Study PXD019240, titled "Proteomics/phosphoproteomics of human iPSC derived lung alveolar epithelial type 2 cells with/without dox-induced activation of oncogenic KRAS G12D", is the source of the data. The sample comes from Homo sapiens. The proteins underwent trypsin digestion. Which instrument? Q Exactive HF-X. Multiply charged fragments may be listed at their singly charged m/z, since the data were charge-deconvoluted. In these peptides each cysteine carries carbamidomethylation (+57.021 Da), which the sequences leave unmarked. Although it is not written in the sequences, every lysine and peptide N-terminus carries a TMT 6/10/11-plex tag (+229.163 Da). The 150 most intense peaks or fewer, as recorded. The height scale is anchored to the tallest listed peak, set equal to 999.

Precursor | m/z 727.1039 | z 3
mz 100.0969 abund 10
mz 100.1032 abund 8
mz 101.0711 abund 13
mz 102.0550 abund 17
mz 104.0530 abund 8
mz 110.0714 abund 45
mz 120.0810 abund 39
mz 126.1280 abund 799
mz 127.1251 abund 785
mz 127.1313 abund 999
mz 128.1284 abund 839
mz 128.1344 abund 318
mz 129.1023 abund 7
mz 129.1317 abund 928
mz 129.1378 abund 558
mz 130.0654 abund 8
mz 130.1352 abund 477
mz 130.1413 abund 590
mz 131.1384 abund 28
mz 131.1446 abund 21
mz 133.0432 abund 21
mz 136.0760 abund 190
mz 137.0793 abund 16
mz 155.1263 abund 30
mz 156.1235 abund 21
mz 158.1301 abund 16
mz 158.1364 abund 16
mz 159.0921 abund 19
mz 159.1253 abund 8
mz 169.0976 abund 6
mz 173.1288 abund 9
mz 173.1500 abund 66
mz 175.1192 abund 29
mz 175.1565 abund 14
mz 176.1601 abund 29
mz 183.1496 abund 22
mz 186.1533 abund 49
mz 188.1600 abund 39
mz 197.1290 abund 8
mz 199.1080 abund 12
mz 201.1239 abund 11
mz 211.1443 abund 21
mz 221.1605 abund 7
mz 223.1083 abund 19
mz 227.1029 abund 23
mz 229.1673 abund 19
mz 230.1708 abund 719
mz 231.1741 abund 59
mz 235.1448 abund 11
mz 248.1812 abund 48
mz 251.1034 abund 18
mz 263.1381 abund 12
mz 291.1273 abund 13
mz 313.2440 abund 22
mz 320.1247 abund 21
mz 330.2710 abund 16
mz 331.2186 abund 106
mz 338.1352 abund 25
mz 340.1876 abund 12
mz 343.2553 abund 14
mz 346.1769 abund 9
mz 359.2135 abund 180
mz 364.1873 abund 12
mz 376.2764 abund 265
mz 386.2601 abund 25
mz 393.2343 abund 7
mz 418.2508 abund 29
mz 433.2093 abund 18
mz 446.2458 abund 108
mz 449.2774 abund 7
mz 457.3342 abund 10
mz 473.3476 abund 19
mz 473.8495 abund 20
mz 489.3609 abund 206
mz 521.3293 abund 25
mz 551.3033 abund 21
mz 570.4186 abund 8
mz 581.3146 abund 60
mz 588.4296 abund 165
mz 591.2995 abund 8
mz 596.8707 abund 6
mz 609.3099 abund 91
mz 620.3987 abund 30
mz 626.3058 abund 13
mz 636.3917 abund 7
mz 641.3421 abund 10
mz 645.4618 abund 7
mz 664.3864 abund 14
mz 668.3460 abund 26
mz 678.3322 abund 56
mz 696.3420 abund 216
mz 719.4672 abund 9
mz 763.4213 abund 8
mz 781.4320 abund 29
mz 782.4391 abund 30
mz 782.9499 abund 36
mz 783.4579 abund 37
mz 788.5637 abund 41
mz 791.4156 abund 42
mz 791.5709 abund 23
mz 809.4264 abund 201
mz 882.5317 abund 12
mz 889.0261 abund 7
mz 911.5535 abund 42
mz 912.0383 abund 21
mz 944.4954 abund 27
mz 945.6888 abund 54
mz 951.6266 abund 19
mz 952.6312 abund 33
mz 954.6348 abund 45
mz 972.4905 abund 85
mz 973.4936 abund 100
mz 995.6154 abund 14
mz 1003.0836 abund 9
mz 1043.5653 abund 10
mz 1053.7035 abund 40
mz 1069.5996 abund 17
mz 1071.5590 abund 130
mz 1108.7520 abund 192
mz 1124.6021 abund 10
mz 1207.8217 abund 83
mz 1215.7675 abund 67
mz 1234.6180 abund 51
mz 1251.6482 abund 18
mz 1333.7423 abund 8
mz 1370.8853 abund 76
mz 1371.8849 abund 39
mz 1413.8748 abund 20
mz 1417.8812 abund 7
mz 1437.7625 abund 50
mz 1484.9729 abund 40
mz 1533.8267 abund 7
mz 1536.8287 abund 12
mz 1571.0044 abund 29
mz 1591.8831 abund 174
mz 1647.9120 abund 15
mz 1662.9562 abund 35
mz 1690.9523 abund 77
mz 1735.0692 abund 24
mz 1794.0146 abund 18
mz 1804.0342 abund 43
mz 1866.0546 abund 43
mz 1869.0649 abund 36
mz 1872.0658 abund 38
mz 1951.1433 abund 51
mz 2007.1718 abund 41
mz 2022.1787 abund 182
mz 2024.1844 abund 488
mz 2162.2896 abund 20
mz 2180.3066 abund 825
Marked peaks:
- E immonium, 102.0550
- reporter ion, 126.1280
- reporter ion, 127.1251
- reporter ion, 127.1313
- reporter ion, 128.1284
- reporter ion, 128.1344
- reporter ion, 129.1317
- reporter ion, 129.1378
- reporter ion, 130.1352
- reporter ion, 130.1413
- reporter ion, 131.1384
- reporter ion, 131.1446
- Y immonium, 136.0760
- Y immonium isotope, 137.0793
- SI-28 internal, 173.1288
- SI internal, 201.1239
- SY-28 internal, 223.1083
- cleaved tag, 230.1708
- cleaved tag isotope, 231.1741
- YV-28 internal, 235.1448
- SY internal, 251.1034
- YV internal, 263.1381
- SYS-18 internal, 320.1247
- a1, 331.2186
- SYS internal, 338.1352
- YSI-18 internal, 346.1769
- b1, 359.2135
- YSI internal, 364.1873
- y1, 376.2764
- a2, 418.2508
- b2, 446.2458
- KV internal, 457.3342
- y4^2, 473.3476
- y4^2 isotope, 473.8495
- y2, 489.3609
- YK internal, 521.3293
- y3-18, 570.4186
- a3, 581.3146
- y3, 588.4296
- b3-18, 591.2995
- b3, 609.3099
- VYK internal, 620.3987
- a4, 668.3460
- b4-18, 678.3322
- b4, 696.3420
- VYKV internal, 719.4672
- a5, 781.4320
- YVYK internal, 783.4579
- b5-18, 791.4156
- b5, 809.4264
- a6, 944.4954
- y4, 945.6888
- b6, 972.4905
- b6 isotope, 973.4936
- a7, 1043.5653
- b7, 1071.5590
- y5, 1108.7520
- y6, 1207.8217
- b8, 1234.6180
- y7, 1370.8853
- y7 isotope, 1371.8849
- y9, 1571.0044
- b9, 1591.8831
- a10, 1662.9562
- b10, 1690.9523
- b11, 1804.0342
Rank 1: ESYSIYVYKVLK 99%
PTMs: only the fixed ones | Chemical formula: C96[13C]12H170N17[15N]3O26 | Theoretical neutral mass: 2178.2909 Da | Error: -0.5 ppm | Cleavages seen: 11 of 11 | Measured neutral mass: 2178.290 Da